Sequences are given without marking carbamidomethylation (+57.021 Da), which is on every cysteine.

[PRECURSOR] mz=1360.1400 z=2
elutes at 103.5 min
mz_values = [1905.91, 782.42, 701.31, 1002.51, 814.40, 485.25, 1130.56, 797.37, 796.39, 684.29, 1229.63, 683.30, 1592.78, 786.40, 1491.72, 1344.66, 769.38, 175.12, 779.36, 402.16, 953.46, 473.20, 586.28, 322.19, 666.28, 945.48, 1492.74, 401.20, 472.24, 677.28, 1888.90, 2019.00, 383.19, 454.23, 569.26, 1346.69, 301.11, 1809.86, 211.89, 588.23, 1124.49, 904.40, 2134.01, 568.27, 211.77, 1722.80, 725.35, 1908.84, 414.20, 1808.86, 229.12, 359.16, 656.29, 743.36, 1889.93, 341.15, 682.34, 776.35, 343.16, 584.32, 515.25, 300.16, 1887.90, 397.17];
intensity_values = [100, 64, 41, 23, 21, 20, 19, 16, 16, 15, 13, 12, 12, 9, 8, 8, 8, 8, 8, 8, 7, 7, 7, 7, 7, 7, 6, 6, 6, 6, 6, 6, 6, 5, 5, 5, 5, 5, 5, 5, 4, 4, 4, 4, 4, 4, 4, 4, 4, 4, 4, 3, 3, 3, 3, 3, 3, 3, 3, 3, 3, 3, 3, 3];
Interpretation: LDATANDIPSETFDVQGYPTVYFR
Match probability: 90%
Modifications: none
Chemical formula: C123H179N29O41
Calculated mass: 2718.2813 Da
Precursor error: -5.8 ppm
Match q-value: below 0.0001
Precursor neutral mass: 2718.265 Da
Residues whose order the peaks leave open: L1-D2, S10-E11, P19-T20
Peak identities:
y1: 175.12
b2: 229.12
b3: 300.16
int. AND: 301.11
y2: 322.19
int. NDI: 343.16
int. DATA: 359.16
b4-18: 383.19
b4: 401.20
int. TAND: 402.16
int. ANDI: 414.20
b5-18: 454.23
b5: 472.24
y3: 485.25
b6-18: 568.27
b6-17: 569.26
y4: 584.32
b6: 586.28
int. PSETFD: 677.28
b7-18: 683.30
b7-17: 684.29
b7: 701.31
y6: 782.42
a8: 786.40
b8-18: 796.39
b8-17: 797.37
b8: 814.40
y7: 945.48
y16^2+: 953.46
y8: 1002.51
y9: 1130.56
y10: 1229.63
y11: 1344.66
y12: 1491.72
y13: 1592.78
y15: 1808.86
y15 13C: 1809.86
y16-18: 1887.90
y16-18 13C: 1888.90
y16: 1905.91
y17: 2019.00
y18: 2134.01

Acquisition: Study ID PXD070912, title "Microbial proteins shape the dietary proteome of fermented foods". Bead-beating lysis in 5% SDS, S-Trap digestion with trypsin, 1 µg peptides on 75 cm PepMap C18 nanoLC, 140 min gradient, Orbitrap Exploris 480 DDA top-15. Sample details: material: tempeh; extract: SDS lysate, S-Trap tryptic peptides. Enzymatic digestion was performed using trypsin. Setup: Orbitrap Exploris 480, HCD.